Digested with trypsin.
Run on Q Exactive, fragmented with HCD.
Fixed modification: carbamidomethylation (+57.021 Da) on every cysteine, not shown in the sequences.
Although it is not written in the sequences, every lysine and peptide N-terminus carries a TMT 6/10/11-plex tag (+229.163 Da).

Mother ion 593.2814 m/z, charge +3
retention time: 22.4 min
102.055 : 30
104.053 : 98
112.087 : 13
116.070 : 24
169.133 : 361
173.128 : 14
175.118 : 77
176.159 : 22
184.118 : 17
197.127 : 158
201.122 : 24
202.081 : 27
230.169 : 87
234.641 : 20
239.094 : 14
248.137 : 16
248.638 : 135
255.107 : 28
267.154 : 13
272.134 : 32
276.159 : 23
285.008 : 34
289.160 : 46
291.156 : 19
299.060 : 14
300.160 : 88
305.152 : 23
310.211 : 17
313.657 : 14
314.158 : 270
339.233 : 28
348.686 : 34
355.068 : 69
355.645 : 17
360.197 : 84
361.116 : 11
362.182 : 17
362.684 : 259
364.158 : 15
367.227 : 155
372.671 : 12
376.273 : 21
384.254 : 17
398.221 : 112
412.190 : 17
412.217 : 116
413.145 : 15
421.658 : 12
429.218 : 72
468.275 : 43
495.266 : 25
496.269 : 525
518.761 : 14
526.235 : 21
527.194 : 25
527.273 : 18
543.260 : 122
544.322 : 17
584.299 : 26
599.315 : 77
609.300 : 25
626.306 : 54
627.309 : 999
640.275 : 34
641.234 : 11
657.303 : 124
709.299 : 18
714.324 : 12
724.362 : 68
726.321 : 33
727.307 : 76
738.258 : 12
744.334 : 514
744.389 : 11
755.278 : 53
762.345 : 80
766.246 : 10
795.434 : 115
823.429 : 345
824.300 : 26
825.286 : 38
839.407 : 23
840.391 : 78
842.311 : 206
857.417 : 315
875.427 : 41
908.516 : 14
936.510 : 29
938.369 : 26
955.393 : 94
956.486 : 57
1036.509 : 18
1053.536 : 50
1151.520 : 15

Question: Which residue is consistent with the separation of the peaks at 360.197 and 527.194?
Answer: A residue mass of 166.998, that of serine (S) with phosphorylation, matches the observed gap of 166.997.

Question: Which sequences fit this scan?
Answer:
1. HEMPVISNNS[Phospho]ANR [0.99]

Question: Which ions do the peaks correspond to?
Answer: b_3+ 627.309 | b_2+ 496.269 | y_7-H3PO4+ 744.334 | PV-CO internal 169.133 | b_5+ 823.429 | y_8-H3PO4+ 857.417 | b_3++ 314.158 | b_4++ 362.684 | y_7+ 842.311 | PV internal 197.127 | b_1+ 367.227 | b_2++ 248.638 | y_6-H3PO4+ 657.303 | y_5-H3PO4+ 543.260 | b_5++ 412.217 | a_5+ 795.434 | M immonium 104.053 | y_8+ 955.393 | intact tag 230.169 | y_3+ 360.197 | y_1+ 175.118 | a_3+ 599.315 | y_4-H3PO4+ 429.218 | b_4+ 724.362 | y_9-H3PO4+ 956.486 | y_6+ 755.278 | y_10-H3PO4+ 1053.536 | y_2+ 289.160 | a_2+ 468.275 | y_7-NH3+ 825.286 | y_2-NH3+ 272.134 | E immonium 102.055 | b_6+ 936.510 | a_1+ 339.233 | SN internal 202.081 | y_7-H2O+ 824.300 | y_8-NH3+ 938.369 | y_4+ 527.194 | b_3-H2O+ 609.300 | IS internal 201.122 | b_3-H2O++ 305.152 | y_10-H3PO4++ 527.273 | b_1++ 184.118 | PVI internal 310.211 | y_10+ 1151.520 | y_7-NH3++ 413.145 | IS-CO internal 173.128 | a_6+ 908.516 | R-NH3 immonium 112.087 | y_7++ 421.658 | y_6-NH3+ 738.258 | y_7-H3PO4++ 372.671 | y_5+ 641.234

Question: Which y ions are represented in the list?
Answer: y1, y2, y3, y4, y5, y6, y7, y8 and y10.